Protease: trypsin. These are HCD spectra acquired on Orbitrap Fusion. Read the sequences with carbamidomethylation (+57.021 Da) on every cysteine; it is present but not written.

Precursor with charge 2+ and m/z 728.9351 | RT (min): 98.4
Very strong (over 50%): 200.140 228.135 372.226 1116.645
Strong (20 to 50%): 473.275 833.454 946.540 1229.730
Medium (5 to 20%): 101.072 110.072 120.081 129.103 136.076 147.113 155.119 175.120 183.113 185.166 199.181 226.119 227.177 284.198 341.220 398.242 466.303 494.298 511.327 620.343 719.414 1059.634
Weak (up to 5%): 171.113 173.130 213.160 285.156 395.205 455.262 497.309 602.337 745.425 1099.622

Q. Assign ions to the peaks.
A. 147.113 -> y1 +K, 372.226 -> y3 +PQ, 473.275 -> y4 +T, 620.343 -> y5 +F, 719.414 -> y6 +V, 833.454 -> y7 +N, 946.540 -> y8 +L, 1059.634 -> y9 +L, 1116.645 -> y10 +G, 1229.730 -> y11 +I, 228.135 -> b2 +NI, 341.220 -> b3 +I, 398.242 -> b4 +G, 511.327 -> b5 +L, 129.103 -> y1-18, 455.262 -> y4-18, 602.337 -> y5-18, 1099.622 -> y10-17, 494.298 -> b5-17, 200.140 -> a2, 171.113 -> internal IG, 199.181 -> internal II-28, 226.119 -> internal PQ, 227.177 -> internal II, 284.198 -> internal IIG, 101.072 -> imm. Q, 120.081 -> imm. F

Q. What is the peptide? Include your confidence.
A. NIIGLLNVFTPQK
Reliability: 0.99